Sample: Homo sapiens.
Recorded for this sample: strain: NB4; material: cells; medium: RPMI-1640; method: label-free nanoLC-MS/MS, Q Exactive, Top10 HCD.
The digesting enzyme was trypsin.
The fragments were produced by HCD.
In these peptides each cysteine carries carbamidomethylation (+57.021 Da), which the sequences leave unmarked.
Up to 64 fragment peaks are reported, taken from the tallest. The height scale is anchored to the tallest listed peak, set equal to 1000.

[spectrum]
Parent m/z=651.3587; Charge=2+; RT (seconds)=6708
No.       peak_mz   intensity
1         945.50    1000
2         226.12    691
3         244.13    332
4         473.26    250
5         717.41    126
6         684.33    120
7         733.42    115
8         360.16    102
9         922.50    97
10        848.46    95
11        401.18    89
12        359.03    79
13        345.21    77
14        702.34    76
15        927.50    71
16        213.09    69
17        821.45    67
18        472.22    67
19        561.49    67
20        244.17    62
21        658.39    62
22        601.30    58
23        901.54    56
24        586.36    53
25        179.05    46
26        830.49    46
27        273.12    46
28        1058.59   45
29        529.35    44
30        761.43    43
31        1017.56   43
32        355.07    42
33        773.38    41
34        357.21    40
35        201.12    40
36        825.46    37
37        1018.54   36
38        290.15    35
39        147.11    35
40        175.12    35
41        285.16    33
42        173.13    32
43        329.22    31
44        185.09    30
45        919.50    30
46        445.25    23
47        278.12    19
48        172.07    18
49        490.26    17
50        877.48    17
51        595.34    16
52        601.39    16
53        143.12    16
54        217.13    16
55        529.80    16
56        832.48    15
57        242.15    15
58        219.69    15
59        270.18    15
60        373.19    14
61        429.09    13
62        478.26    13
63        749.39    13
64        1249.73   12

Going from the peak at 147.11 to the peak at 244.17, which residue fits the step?
A residue mass of 97.05, that of proline (P), matches the observed gap of 97.06.

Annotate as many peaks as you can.
| m/z | ion |
|---|---|
| 147.11 | y1 +K |
| 244.17 | y2 +P |
| 345.21 | y3 +T |
| 586.36 | y5 +LQ |
| 733.42 | y6 +F |
| 848.46 | y7 +D |
| 945.50 | y8 +P |
| 473.26 | y8(2+) |
| 1058.59 | y9 +L |
| 529.80 | y9(2+) |
| 244.13 | b2 +(carb)-SL |
| 357.21 | b3 +L |
| 927.50 | y8-H2O |
| 226.12 | b2-H2O |
| 329.22 | a3 |
| 185.09 | PD-CO internal |
| 213.09 | PD internal |
| 242.15 | LQ internal |
| 360.16 | PDF internal |
| 490.26 | FLQT internal |
| 601.30 | PDFLQ internal |
| 702.34 | PDFLQT internal |

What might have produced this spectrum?
(carb)-SLLPDFLQTPK (prob. 0.99)

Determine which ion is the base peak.
m/z 945.50 is due to y8, that is, the last 8 residues (PDFLQTPK), charge 1+.